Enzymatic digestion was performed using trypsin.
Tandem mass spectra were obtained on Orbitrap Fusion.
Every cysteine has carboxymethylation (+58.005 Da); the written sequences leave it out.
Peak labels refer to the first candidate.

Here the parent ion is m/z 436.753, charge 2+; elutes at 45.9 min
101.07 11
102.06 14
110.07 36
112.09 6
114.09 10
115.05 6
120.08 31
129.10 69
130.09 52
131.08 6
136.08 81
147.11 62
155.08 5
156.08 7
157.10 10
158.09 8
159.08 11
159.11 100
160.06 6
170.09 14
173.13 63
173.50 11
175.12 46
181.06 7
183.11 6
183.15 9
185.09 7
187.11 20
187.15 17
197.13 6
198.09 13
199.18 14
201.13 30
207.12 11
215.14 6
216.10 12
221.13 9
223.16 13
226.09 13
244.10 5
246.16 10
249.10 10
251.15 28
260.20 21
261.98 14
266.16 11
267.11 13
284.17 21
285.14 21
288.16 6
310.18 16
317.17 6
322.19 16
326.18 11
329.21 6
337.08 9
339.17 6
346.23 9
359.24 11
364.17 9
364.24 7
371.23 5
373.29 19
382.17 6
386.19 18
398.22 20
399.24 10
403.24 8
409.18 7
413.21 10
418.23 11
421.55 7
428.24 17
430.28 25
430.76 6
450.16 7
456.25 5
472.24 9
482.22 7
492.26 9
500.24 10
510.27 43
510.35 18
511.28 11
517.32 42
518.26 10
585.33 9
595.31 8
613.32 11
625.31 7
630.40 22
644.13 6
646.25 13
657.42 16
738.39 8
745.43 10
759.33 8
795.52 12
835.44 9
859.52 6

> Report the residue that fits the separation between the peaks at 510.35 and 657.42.
Between the peaks lies a gap of 147.07, matching phenylalanine (F), for which the residue mass is 147.07.

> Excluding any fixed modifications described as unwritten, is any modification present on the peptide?
No modifications to list.

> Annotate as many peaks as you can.
147.11 y1+ +K
260.20 y2+ +L
373.29 y3+ +L
510.35 y4+ +H
657.42 y5+ +F
329.21 y5++
115.05 b2+ +GG
216.10 b3+ +T
500.24 b5+ +FH
613.32 b6+ +L
129.10 y1-H2O+
130.09 y1-NH3+
198.09 b3-H2O+
482.22 b5-H2O+
595.31 b6-H2O+
472.24 a5+
585.33 a6+
428.24 precursor-NH3++
364.24 int HLL
386.19 int TFH
398.22 int FHL
110.07 imm(H)
120.08 imm(F)

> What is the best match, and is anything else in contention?
GGTFHLLK (prob. 98%)
Apparently also in the isolation window: SVTVSPLDPEHK [z=3] - b2+ 187.11, y2+ 284.17, b3+ 288.16, y4+ 510.27, y5+ 625.31, y6+ 738.39, y7+ 835.44